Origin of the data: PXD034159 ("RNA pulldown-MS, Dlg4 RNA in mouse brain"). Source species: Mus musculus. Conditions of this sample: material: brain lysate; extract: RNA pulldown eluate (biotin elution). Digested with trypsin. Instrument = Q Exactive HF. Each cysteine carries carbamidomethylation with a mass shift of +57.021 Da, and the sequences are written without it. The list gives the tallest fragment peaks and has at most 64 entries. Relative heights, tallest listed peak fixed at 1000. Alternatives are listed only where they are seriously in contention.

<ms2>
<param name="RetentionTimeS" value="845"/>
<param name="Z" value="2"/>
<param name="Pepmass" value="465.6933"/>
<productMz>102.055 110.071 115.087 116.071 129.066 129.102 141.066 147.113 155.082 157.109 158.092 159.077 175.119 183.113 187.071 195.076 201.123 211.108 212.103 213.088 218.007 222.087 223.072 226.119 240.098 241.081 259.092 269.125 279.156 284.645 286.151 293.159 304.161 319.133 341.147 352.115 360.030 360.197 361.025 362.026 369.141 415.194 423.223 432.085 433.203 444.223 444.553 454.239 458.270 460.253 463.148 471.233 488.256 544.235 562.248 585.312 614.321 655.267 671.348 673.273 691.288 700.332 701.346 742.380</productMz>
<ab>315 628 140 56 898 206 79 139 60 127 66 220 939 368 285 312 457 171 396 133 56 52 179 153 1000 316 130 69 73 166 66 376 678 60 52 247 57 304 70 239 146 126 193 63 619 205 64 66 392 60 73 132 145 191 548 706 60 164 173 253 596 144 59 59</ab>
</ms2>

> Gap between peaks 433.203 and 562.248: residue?
Spacing 129.045 -> glutamate (E), residue mass 129.043.

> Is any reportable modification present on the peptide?
Yes. Modification entry: cyclisation to pyroglutamate on the N-terminus.

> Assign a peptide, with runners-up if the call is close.
(pyro)-QQEEEER
Confidence: confident
Other candidates: none found

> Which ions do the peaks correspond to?
175.119 is y1; 304.161 is y2; 433.203 is y3; 562.248 is y4; 691.288 is y5; 240.098 is b2; 369.141 is b3; 157.109 is y1-H2O; 158.092 is y1-NH3; 286.151 is y2-H2O; 415.194 is y3-H2O; 544.235 is y4-H2O; 673.273 is y5-H2O; 222.087 is b2-H2O; 223.072 is b2-NH3; 352.115 is b3-NH3; 212.103 is a2; 341.147 is a3; 102.055 is imm E
Likely interfering peptide: EVDPQGQR/2 at m/z 464.73, with 360.197 is y3; 488.256 is y4; 585.312 is y5; 700.332 is y6